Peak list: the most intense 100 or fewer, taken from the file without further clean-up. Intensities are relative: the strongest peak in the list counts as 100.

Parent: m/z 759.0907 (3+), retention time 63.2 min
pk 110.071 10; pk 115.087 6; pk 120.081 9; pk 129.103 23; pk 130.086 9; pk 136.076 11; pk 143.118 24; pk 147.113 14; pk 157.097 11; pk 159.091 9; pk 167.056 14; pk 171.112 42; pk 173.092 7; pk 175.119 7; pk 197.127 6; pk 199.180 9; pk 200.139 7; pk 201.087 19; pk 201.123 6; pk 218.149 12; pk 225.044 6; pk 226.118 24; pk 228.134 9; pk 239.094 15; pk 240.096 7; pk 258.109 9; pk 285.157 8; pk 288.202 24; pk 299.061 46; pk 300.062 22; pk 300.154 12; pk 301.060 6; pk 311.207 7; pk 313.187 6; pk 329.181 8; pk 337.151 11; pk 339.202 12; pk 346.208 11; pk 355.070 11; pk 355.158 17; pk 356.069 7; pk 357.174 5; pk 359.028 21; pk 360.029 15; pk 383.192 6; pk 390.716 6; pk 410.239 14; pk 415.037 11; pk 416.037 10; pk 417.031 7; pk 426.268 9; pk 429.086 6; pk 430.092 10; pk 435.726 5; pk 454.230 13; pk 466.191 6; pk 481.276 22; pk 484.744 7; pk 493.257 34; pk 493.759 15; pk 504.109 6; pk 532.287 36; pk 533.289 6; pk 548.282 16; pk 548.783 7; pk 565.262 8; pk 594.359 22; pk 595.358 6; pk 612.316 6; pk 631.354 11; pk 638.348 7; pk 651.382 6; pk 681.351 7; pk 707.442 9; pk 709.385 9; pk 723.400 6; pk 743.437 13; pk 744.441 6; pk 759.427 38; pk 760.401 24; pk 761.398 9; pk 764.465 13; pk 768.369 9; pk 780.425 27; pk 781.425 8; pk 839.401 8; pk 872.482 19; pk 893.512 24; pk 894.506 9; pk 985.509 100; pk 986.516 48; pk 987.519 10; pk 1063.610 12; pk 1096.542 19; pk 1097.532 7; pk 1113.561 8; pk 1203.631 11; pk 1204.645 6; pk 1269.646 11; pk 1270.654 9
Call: VAEPAGLAALLGVQPQEVWQAK
ID confidence: 0.99
Formula: C104H167N27O30; Precursor error: +5.7 ppm; Explained intensity: 59%; Cleavages seen: 15 of 21; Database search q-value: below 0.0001; Measured neutral mass: 2274.250 Da; Stretches of unproven order: V1-A2, P4-L7, P15-E17
Peak assignments: y1 (147.113), y2 (218.149), y3 (346.208), y4 (532.287), y5 (631.354), y8 (985.509), y8++ (493.257), y9 (1113.561), y11 (1269.646), b2 (171.112), b3 (300.154), b7 (638.348), b8 (709.385), b9 (780.425), b10 (893.512), b12 (1063.610), y1-H2O (129.103), y1-NH3 (130.086), y2-H2O (200.139), y2-NH3 (201.123), y3-NH3 (329.181), y7-H2O++ (435.726), y8-NH3++ (484.744), y9-NH3 (1096.542), y9-H2O++ (548.282), a2 (143.118), int(GV) (157.097), int(AE-CO) (173.092), int(AE) (201.087), int(QP) (226.118), int(VQ) (228.134), int(QE-H2O) (240.096), int(QE) (258.109), int(GVQ) (285.157), int(AGLA) (313.187), int(PQE-H2O) (337.151), int(PAGL) (339.202), int(PQE) (355.158), int(QEV) (357.174), int(PAGLA) (410.239), int(PQEV) (454.230), int(PAGLAA) (481.276), int(PQEVWQ) (768.369), W immonium (159.091), y8++ iso1 (493.759), y4 iso1 (533.289), y9-H2O++ iso1 (548.783), b9 iso1 (781.425), y8 iso1 (986.516), y8 iso2 (987.519), y11 iso1 (1270.654)

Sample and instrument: Proteolysis: trypsin. Recorded with HCD fragmentation (instrument: Q Exactive).